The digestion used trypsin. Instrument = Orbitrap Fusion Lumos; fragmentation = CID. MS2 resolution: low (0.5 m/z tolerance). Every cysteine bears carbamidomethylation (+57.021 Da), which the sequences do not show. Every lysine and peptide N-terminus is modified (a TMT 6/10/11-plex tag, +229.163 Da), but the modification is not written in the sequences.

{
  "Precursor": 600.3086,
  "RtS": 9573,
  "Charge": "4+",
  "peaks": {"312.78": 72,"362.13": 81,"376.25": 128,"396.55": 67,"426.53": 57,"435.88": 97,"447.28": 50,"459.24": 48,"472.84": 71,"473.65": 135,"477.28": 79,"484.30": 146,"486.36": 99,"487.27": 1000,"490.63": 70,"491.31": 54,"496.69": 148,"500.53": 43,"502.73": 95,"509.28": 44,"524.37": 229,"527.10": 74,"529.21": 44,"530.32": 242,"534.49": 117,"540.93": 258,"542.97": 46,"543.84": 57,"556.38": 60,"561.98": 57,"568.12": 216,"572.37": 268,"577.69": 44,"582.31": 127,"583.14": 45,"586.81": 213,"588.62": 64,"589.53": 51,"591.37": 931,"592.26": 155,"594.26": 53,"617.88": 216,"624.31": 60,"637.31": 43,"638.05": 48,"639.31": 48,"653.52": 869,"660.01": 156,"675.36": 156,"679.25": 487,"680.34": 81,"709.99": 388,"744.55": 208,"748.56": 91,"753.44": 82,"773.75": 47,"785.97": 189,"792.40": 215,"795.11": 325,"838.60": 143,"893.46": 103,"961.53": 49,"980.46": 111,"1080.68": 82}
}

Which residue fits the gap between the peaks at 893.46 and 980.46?
With a residue mass of 87.03, serine (S) matches the gap of 87.00.

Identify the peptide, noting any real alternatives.
AADHVEDLPGALSTLSDLHAH (firm)

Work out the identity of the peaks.
- b4 2+, 312.78
- b5 2+, 362.13
- y8 2+, 447.28
- y4, 477.28
- b7 2+, 484.30
- b3, 487.27
- b8 2+, 540.93
- b10 2+, 617.88
- b4, 624.31
- b11 2+, 653.52
- y13 2+, 660.01
- y6, 679.25
- y6 isotope, 680.34
- b12 2+, 709.99
- b13-H2O 2+, 744.55
- b20 3+, 748.56
- b13 2+, 753.44
- y7, 792.40
- b14-H2O 2+, 795.11
- y16 2+, 838.60
- y8, 893.46
- b17 2+, 961.53
- y9, 980.46
- b8, 1080.68

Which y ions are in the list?
y4, y6, y7, y8, y9, y13 and y16.

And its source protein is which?
Hemoglobin subunit alpha-1/2 (Hba1, P01946), residues 70 to 90 (shared; other genes: 4).